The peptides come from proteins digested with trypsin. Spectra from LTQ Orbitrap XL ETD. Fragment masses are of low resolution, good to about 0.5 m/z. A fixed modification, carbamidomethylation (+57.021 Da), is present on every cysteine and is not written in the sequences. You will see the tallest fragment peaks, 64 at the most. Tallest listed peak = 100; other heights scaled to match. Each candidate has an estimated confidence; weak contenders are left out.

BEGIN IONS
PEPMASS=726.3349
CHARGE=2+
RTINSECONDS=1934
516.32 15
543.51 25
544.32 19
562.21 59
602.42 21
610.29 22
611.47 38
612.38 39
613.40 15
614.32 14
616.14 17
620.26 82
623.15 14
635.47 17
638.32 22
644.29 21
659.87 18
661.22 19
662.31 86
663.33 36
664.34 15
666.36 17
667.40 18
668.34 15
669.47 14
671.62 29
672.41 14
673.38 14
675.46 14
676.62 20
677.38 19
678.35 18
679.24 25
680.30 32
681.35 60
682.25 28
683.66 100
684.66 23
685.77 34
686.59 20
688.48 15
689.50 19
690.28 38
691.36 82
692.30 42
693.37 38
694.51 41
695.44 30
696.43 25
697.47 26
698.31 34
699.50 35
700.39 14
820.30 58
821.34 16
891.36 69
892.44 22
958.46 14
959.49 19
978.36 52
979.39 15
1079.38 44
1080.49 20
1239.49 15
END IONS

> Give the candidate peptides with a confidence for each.
VICTSAEECQVR (prob. 99%)

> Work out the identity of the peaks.
mz,ion
562.21,y4
691.36,y5 +E
820.30,y6 +E
891.36,y7 +A
978.36,y8 +S
1079.38,y9 +T
1239.49,y10 +C
620.26,y10(2+)
692.30,y5 iso1
821.34,y6 iso1
892.44,y7 iso1
979.39,y8 iso1
1080.49,y9 iso1

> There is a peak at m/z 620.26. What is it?
At m/z 620.26 the ion is y10(2+), which denotes the last 10 residues (CTSAEECQVR), charge 2+.

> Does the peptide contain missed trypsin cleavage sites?
No.

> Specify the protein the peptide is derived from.
Putative mitochondrial oligo U binding protein TBRGG1 (C4B63_42g52, A0A2V2V539), residues 149 to 160.

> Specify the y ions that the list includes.
y4, y5, y6, y7, y8, y9 and y10.